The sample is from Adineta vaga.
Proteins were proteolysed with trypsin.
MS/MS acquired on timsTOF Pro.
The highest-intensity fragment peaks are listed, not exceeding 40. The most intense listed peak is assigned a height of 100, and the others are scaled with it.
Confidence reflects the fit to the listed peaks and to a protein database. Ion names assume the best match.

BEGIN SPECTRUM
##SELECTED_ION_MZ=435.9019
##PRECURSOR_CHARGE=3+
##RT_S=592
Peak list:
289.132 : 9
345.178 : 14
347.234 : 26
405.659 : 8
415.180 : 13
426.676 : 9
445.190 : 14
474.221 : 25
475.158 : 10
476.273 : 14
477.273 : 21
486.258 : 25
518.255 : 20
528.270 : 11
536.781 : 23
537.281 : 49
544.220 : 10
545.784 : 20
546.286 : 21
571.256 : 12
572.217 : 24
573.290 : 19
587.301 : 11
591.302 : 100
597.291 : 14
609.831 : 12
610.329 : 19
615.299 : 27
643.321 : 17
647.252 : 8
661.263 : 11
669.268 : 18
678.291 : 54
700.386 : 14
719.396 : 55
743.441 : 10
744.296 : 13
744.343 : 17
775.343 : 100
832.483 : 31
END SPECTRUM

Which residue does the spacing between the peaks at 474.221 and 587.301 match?
The gap is 113.080, which matches leucine or isoleucine (L/I), residue mass 113.084.

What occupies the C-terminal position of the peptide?
Lysine, K.

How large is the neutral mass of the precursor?
It is 1304.684 Da, since (m/z − 1.00728) × 3 gives that value.

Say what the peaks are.
y3 +LSK 347.234, y4 +E 476.273, y5 +D 591.302, y6 +K 719.396, y7 +I 832.483, y9(2+) +EE 545.784, y10(2+) +K 609.831, b3 +SKE 345.178, b4 +E 474.221, b5 +I 587.301, b9(2+) 536.781, y5-H2O 573.290, y9-NH3(2+) 537.281, b9-NH3(2+) 528.270, internal-EIKD 486.258, y9(2+)+i 546.286

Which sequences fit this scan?
SKEEIKDELSK
Certainty: very high